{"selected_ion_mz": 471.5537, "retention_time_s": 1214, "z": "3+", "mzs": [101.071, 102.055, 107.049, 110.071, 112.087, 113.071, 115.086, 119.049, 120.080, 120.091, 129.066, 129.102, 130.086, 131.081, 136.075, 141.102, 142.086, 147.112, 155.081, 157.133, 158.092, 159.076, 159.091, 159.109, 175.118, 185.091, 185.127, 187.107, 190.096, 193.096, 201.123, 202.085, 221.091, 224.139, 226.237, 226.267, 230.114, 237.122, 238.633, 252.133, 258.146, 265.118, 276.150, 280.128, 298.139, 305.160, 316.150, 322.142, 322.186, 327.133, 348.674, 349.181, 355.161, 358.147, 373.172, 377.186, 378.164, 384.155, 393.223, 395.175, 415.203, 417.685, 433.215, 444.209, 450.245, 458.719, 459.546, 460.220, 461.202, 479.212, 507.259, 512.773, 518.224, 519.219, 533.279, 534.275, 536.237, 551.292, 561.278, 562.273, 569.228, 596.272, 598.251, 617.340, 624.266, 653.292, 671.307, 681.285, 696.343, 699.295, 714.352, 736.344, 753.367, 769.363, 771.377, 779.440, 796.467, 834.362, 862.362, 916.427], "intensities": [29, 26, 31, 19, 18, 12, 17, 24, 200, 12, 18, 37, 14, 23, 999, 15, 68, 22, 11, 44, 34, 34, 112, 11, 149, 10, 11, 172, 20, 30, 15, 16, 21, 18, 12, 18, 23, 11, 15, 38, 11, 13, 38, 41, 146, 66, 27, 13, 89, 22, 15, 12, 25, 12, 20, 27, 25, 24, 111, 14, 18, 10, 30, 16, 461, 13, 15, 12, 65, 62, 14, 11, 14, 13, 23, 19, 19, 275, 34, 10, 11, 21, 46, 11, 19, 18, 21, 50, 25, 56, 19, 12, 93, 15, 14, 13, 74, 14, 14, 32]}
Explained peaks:
  175.118 y1+ +R
  322.186 y2+ +F
  393.223 y3+ +A
  450.245 y4+ +G
  551.292 y5+ +T
  276.150 y5++
  714.352 y6+ +Y
  771.377 y7+ +G
  316.150 b2+ +EK[Carboxymethyl]
  479.212 b3+ +Y
  699.295 b5+ +YG
  862.362 b6+ +Y
  158.092 y1-NH3+
  305.160 y2-NH3+
  433.215 y4-NH3+
  533.279 y5-H2O+
  696.343 y6-H2O+
  348.674 y6-H2O++
  753.367 y7-H2O+
  377.186 y7-H2O++
  916.427 y8-H2O+
  458.719 y8-H2O++
  298.139 b2-H2O+
  461.202 b3-H2O+
  624.266 b4-H2O+
  681.285 b5-H2O+
  102.055 a1+
  834.362 a6+
  101.071 int GA-CO
  129.066 int GA
  131.081 int TG-CO
  159.076 int TG
  193.096 int YG-CO
  221.091 int YG
  230.114 int TGA
  237.122 int YT-CO
  265.118 int YT
  327.133 int YY
  384.155 int YYG
  112.087 imm R-NH3
  120.080 imm F
  136.075 imm Y
Peptide call: EK[Carboxymethyl]YYGYTGAFR (0.75)
Observed mass: 1411.639 Da

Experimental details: Protein digestion was performed with trypsin. Instrument = Orbitrap Exploris 480.